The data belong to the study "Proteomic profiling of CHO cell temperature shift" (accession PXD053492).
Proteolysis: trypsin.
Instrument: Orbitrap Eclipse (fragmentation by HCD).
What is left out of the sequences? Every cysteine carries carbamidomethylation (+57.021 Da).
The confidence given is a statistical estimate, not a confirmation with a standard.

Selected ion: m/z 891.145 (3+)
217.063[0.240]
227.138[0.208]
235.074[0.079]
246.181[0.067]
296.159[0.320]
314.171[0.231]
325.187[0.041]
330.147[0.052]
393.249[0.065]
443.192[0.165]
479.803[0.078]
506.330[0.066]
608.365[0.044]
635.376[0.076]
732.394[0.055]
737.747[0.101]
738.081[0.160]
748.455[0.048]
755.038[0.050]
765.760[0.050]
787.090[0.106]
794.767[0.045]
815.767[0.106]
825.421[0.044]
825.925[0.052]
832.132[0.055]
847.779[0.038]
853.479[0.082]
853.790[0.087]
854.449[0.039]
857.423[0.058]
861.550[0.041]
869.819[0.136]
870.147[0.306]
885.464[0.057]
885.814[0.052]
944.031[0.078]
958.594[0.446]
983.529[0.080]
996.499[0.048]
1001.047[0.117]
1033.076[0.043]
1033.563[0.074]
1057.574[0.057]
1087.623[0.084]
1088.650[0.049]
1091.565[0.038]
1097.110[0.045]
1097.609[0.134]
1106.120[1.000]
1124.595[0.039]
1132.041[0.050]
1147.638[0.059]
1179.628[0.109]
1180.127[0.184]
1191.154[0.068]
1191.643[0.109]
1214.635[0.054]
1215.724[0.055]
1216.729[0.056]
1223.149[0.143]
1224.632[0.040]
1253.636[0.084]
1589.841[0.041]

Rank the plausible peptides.
[Acetyl]-ALSM[Oxidation]PLNGLKEEDKEPLIELFVK [almost certain, 99%]

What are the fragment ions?
m/z 217.063: internal SM[Oxidation]-H2O
m/z 227.138: b2
m/z 235.074: internal SM[Oxidation]
m/z 246.181: y2
m/z 296.159: b3-H2O
m/z 314.171: b3
m/z 325.187: internal PLN
m/z 393.249: y3
m/z 443.192: b4-H2O
m/z 479.803: y8++
m/z 506.330: y4
m/z 608.365: y10++
m/z 635.376: y5
m/z 748.455: y6
m/z 815.767: y21+++
m/z 857.423: b15++
m/z 861.550: y7
m/z 869.819: p-CH4SO+++
m/z 870.147: p-CH4SO+++ iso1
m/z 885.464: p-NH3+++
m/z 944.031: y16++
m/z 958.594: y8
m/z 1001.047: y17++
m/z 1057.574: y18++
m/z 1087.623: y9
m/z 1097.110: y19-H2O++
m/z 1097.609: y19-NH3++
m/z 1106.120: y19++
m/z 1147.638: y20-CH4SO++
m/z 1179.628: y20++
m/z 1180.127: y20++ iso1
m/z 1191.154: y21-CH4SO++
m/z 1214.635: y21-NH3++
m/z 1215.724: y10
m/z 1216.729: y10 iso1
m/z 1223.149: y21++